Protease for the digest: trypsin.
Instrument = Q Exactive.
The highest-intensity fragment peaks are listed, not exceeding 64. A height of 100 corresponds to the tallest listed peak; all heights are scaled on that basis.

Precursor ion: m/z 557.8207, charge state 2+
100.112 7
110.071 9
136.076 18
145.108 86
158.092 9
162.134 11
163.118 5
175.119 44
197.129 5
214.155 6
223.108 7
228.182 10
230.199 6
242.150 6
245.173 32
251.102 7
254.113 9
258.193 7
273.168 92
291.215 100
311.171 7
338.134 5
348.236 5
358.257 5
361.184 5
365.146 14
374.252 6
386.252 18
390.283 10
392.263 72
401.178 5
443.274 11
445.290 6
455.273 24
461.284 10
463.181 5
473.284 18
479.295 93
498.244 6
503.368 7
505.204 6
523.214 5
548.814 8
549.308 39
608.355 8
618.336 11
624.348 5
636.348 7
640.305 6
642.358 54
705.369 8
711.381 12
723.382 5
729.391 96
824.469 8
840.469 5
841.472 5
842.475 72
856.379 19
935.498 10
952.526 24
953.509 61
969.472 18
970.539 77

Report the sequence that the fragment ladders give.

The precursor at m/z 557.8207 with charge 2+ has a neutral mass of 1113.627 Da.

y ladder as read from the C-terminus, with water plus a proton (19.018) as the base:
y1 291.215: +272.197 = K(+144.10)
y2 392.263: +101.048 = T
y3 479.295: +87.032 = S
y4 642.358: +163.063 = Y
y5 729.391: +87.033 = S
y6 842.475: +113.084 = L/I
What remains between the final y ion and the whole peptide (MH+)? 272.16 = Q with the terminal +144.10

b ions: N-terminus first, starting mass one proton (1.007):
b1 273.168: +272.161 = Q with the terminal +144.10
b2 386.252: +113.084 = L/I
b3 473.284: +87.032 = S
b4 636.348: +163.064 = Y
b5 723.382: +87.034 = S
Difference between MH+ less water and the last b ion: 373.24 = possibly K(+144.10) + T

Peptide matched to the spectrum: [iTRAQ4plex]-QLSYSTK[iTRAQ4plex], computed mass 1113.627 Da. The ladders do not distinguish L from I.

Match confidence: 99%
Fragment assignments:
| m/z | ion |
|---|---|
| 291.215 | y1 |
| 392.263 | y2 |
| 479.295 | y3 |
| 642.358 | y4 |
| 729.391 | y5 |
| 842.475 | y6 |
| 273.168 | b1 |
| 386.252 | b2 |
| 473.284 | b3 |
| 636.348 | b4 |
| 723.382 | b5 |
| 374.252 | y2-H2O |
| 461.284 | y3-H2O |
| 624.348 | y4-H2O |
| 711.381 | y5-H2O |
| 824.469 | y6-H2O |
| 455.273 | b3-H2O |
| 618.336 | b4-H2O |
| 705.369 | b5-H2O |
| 245.173 | a1 |
| 358.257 | a2 |
| 445.290 | a3 |
| 608.355 | a4 |
| 548.814 | precursor-H2O²⁺ |
| 549.308 | precursor-NH3²⁺ |
| 223.108 | internal SY-CO |
| 251.102 | internal SY |
| 338.134 | internal SYS |
| 136.076 | Imm-Y |
| 145.108 | cleaved tag |